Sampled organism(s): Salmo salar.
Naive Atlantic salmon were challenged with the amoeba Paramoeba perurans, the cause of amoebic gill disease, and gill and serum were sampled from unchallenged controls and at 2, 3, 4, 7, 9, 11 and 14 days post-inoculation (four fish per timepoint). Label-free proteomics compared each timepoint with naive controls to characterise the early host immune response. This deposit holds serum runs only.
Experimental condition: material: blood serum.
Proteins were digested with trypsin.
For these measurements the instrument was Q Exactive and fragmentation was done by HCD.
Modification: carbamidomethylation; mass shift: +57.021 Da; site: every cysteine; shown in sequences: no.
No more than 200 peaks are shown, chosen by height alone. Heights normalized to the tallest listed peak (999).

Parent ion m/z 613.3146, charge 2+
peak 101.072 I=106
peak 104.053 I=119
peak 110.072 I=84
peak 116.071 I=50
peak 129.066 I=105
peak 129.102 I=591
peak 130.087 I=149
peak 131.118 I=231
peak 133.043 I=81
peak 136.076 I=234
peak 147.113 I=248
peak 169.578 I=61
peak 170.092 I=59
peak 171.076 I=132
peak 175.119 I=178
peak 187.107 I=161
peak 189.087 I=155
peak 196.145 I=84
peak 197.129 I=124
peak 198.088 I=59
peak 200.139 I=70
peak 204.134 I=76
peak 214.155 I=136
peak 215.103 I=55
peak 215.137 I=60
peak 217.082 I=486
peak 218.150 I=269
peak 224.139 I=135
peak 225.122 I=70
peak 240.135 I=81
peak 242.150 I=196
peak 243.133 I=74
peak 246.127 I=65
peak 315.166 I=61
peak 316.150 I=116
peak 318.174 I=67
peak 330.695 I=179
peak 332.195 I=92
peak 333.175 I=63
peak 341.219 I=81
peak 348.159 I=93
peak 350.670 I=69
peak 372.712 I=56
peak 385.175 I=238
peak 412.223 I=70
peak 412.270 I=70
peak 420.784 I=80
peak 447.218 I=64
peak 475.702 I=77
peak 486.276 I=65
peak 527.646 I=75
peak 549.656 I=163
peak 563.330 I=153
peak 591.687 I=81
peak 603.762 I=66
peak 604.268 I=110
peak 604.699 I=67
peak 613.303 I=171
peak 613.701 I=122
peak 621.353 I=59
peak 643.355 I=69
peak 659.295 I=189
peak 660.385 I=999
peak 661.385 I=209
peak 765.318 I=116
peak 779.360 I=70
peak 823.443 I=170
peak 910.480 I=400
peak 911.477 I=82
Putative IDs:
#1 TDVSYPPYKR	99%
Modified residues: none
Chemical formula: C56H84N14O17
Monoisotopic mass: 1224.6139 Da
Precursor error: +0.6 ppm
Explained intensity: 39%
Backbone bonds with an ion: 6 of 9
Source protein: Complement C1q subcomponent subunit C (C1QC, B5X3K9)
Location: 121-130
Observed mass: 1224.615 Da
Order not shown by the fragments: T1-D2, P7-K9
Fragment assignments: 136.08 -> Imm-Y, 175.12 -> y(1)+, 189.09 -> a(2)+, 217.08 -> b(2)+, 316.15 -> b(3)+, 330.70 -> y(5)++, 385.18 -> b(4)-H2O+, 412.22 -> y(6)++, 563.33 -> y(4)+, 643.36 -> y(5)-NH3+, 660.39 -> y(5)+, 661.39 -> y(5)+ isotope, 823.44 -> y(6)+, 910.48 -> y(7)+, 911.48 -> y(7)+ isotope